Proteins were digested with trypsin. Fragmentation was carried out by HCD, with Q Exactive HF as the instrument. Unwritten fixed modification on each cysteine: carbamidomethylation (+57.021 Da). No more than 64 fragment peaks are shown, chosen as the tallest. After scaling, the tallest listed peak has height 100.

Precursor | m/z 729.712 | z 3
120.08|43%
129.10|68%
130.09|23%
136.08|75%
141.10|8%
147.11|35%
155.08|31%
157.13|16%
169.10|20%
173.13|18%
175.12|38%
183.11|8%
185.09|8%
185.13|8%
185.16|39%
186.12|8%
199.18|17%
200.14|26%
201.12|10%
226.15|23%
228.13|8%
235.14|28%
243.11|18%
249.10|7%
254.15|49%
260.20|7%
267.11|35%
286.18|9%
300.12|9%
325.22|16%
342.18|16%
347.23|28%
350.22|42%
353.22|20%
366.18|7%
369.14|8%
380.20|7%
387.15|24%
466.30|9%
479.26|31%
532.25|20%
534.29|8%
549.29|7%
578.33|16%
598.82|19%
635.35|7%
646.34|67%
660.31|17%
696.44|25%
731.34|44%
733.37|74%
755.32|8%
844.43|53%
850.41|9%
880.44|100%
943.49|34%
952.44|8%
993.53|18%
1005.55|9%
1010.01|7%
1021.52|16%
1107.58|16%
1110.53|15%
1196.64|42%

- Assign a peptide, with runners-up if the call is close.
  VIHEVGKESTNIFSPSDSLK
Assignment confidence: 0.99
Other possibilities: none close

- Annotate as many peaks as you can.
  [(880.44, "y8"), (733.37, "y7"), (129.10, "y1-H2O"), (646.34, "y6"), (120.08, "imm F"), (350.22, "b3"), (185.16, "a2"), (147.11, "y1"), (479.26, "b4"), (347.23, "y3"), (387.15, "internal SPSD"), (130.09, "y1-NH3"), (993.53, "y9"), (1107.58, "y10"), (578.33, "b5"), (300.12, "internal PSD"), (260.20, "y2"), (549.29, "y5"), (366.18, "internal HEV"), (635.35, "b6")]

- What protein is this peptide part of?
  Ataxin-10 (Atxn10, P28658), residues 339 to 358.

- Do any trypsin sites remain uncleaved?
  The peptide has 1, after K7.

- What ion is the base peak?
  At m/z 880.44: y8, corresponding to the last 8 residues (FSPSDSLK), charge 1+.